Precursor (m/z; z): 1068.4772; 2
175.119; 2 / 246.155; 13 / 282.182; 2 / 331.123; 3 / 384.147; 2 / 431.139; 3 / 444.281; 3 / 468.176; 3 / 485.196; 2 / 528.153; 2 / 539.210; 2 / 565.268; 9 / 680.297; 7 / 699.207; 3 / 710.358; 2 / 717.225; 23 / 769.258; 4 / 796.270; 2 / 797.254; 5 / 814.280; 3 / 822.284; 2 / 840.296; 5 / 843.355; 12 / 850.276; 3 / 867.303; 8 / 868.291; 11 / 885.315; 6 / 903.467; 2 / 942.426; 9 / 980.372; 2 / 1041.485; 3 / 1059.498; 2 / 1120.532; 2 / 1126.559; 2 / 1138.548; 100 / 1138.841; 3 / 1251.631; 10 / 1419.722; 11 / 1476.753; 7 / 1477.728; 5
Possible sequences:
  C(pyrocam)WTDNGPALPVVYDFGDAR, leaning
Measured neutral mass: 2134.940 Da
What each peak is:
1138.548 → y10+
717.225 → b6+
246.155 → y2+
843.355 → y7+
1419.722 → y13+
868.291 → b8-NH3+
1251.631 → y11+
565.268 → y5+
942.426 → y8+
867.303 → b8-H2O+
1476.753 → y14+
680.297 → y6+
885.315 → b8+
797.254 → b7-NH3+
331.123 → int. TDN
1041.485 → y9+
814.280 → b7+
431.139 → b3+
528.153 → b4-H2O+
796.270 → b7-H2O+
384.147 → int. DNGP
1120.532 → y10-H2O+
175.119 → y1+
710.358 → y13++
282.182 → int. PAL

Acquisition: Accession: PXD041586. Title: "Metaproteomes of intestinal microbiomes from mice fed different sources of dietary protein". The sample: strain: C57BL/6J; material: feces; treatment: 20% casein protein diet. Digestion protease: trypsin. Acquired on Q Exactive HF with HCD.